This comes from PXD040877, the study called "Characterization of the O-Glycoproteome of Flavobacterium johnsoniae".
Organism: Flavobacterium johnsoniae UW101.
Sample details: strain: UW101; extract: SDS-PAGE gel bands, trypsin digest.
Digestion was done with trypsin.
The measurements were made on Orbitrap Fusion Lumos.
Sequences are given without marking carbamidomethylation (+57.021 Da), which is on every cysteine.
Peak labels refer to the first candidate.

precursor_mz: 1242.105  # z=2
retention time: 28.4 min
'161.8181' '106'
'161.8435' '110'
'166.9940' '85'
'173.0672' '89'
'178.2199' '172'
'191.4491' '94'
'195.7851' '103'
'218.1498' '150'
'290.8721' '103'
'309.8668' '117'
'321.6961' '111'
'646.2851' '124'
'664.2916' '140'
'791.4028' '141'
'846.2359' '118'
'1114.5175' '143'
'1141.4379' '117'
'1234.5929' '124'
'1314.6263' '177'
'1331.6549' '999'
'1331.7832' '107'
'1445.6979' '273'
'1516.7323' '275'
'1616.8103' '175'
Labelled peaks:
218.1498	y2 +AK
1234.5929	y13
1331.6549	y14 +P
1445.6979	y15 +N
1516.7323	y16 +A
1314.6263	y14-NH3
664.2916	b7-H2O
Potential peptides:
1) GTTTGTYSVVANPGSNSVNSSANVAK, 0.60
Observed mass: 2482.195 Da